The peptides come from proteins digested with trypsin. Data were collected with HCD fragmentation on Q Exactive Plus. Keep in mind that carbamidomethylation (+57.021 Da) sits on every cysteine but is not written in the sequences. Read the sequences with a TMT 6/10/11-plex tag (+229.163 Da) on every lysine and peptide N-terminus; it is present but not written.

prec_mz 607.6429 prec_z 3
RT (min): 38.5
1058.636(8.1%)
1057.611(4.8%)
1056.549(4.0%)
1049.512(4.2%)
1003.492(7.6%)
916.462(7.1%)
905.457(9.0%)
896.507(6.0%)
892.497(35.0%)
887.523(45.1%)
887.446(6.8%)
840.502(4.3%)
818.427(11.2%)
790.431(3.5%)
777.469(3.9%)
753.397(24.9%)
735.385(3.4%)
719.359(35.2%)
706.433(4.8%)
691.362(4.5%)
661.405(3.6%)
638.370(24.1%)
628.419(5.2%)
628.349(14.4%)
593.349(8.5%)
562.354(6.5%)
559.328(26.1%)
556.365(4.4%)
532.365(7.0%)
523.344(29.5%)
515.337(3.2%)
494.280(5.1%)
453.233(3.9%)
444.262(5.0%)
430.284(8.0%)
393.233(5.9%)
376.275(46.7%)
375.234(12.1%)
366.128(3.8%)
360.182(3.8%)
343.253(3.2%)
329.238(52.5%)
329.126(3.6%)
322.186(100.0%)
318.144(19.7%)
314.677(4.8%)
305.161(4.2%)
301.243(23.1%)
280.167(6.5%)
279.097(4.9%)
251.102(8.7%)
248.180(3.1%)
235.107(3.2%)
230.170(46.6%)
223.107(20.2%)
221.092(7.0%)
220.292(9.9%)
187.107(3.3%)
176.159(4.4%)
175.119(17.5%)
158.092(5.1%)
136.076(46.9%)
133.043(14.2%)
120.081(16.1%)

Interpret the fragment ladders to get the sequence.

Charge 3+ and m/z 607.6429 put the neutral mass of the precursor at 1819.907 Da.

Reading from the C-terminal end, the y series starts at water plus a proton (19.018):
y1 376.275: +357.257 = K(+229.16)
y2 523.344: +147.069 = F
y3 638.370: +115.026 = D
y4 753.397: +115.027 = D
y5 916.462: +163.065 = Y
y6 1003.492: +87.030 = S
From the last y ion to the intact peptide (MH+): 817.42 = a gap, not read here

With a proton (1.007) as the starting point, the b ladder from the N-terminus reads:
b2 430.284: +429.277 = possibly L/I + S, or T + V, after taking off the terminal +229.16 (order not shown)
b3 559.328: +129.044 = E
b4 719.359: +160.031 = C(+57.02)
b5 818.427: +99.068 = V
b6 905.457: +87.030 = S

Putting the steps together: <gap 429.277>ECVSYDDFK. This is not a full sequence.

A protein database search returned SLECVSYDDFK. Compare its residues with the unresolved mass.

429.277 = [TMT6plex]-SL (calculated 429.279)
Its calculated mass is 1819.907 Da, and the precursor gives 1819.907.

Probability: 99%
Explained peaks: 120.081 imm F | 133.043 imm C(cam) | 136.076 imm Y | 230.170 cleaved tag | 366.128 SYD internal | 376.275 y1 | 430.284 b2 | 523.344 y2 | 559.328 b3 | 638.370 y3 | 691.362 a4 | 719.359 b4 | 735.385 y4-H2O | 753.397 y4 | 790.431 a5 | 818.427 b5 | 887.446 b6-H2O | 905.457 b6 | 916.462 y5 | 1003.492 y6
Probably co-isolated: YTVIADFR [z=2] - 175.119 y1 | 322.186 y2 | 494.280 b2 | 593.349 b3 | 706.433 b4 | 777.469 b5 | 892.497 b6